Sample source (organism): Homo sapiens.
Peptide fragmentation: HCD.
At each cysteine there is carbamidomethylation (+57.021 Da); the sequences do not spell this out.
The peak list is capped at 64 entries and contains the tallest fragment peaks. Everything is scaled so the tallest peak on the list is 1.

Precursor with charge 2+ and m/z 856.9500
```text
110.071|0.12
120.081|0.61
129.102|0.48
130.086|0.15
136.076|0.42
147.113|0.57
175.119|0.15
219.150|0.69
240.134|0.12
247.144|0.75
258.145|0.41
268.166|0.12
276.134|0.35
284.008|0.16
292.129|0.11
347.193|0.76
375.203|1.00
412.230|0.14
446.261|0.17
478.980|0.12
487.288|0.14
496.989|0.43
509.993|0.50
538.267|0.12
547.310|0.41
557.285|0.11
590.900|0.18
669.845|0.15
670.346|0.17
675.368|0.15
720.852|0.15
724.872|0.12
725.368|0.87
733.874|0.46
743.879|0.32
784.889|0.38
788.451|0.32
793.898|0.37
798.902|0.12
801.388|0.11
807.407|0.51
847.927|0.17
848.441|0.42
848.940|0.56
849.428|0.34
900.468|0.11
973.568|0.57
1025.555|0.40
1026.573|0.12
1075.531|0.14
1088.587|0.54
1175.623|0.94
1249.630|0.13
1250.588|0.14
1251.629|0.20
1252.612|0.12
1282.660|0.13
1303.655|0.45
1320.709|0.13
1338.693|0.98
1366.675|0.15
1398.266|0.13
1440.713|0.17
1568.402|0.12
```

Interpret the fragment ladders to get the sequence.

The precursor ion (m/z 856.9500, charge 2+) has a neutral mass of 1711.885 Da.

Series: y; read from: C-terminus; start: water plus a proton (19.018):
y1 147.113: +128.095 = K
y3 347.193: +200.080 = a gap that may be A + E (this step gives no order)
y4 446.261: +99.068 = V
y5 547.310: +101.049 = T
y6 675.368: +128.058 = Q
y7 788.451: +113.083 = L/I
y9 973.568: +185.117 = a gap that may be G + K (this step gives no order)
y10 1088.587: +115.019 = D
y11 1175.623: +87.036 = S
y12 1338.693: +163.070 = Y
Whole peptide (MH+) minus the last y ion: 374.20 = a gap, not read here

b series, read from the N-terminus, starting from a proton (1.007):
b2 247.144: +246.137 = a gap that may be F + V (this step gives no order)
b3 375.203: +128.059 = Q
b4 538.267: +163.064 = Y

What the steps support is [246.137]QYSD[185.117]LQTV[200.080]K; they leave the rest open. Any L could be I.

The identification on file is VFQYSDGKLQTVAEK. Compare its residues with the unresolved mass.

- VF: calculated 246.137, observed 246.137
- GK: calculated 185.116, observed 185.117
- AE: calculated 200.080, observed 200.080
Total: 1711.878 Da calculated, 1711.885 Da from the precursor.

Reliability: secure, 99%
What each peak is: 120.081 (Imm-F) | 129.102 (y1-H2O+) | 130.086 (y1-NH3+) | 136.076 (Imm-Y) | 147.113 (y1+) | 219.150 (a2+) | 247.144 (b2+) | 258.145 (y2-H2O+) | 276.134 (int FQ) | 292.129 (int QY) | 347.193 (y3+) | 375.203 (b3+) | 446.261 (y4+) | 487.288 (y9++) | 538.267 (b4+) | 547.310 (y5+) | 669.845 (y12++) | 670.346 (y12++ isotope) | 675.368 (y6+) | 724.872 (y13-H2O++) | 725.368 (y13-NH3++) | 733.874 (y13++) | 788.451 (y7+) | 798.902 (y14-NH3++) | 807.407 (y14++) | 848.441 (prec-NH3++) | 848.940 (prec-NH3++ isotope) | 973.568 (y9+) | 1088.587 (y10+) | 1175.623 (y11+) | 1249.630 (b11-H2O+) | 1338.693 (y12+)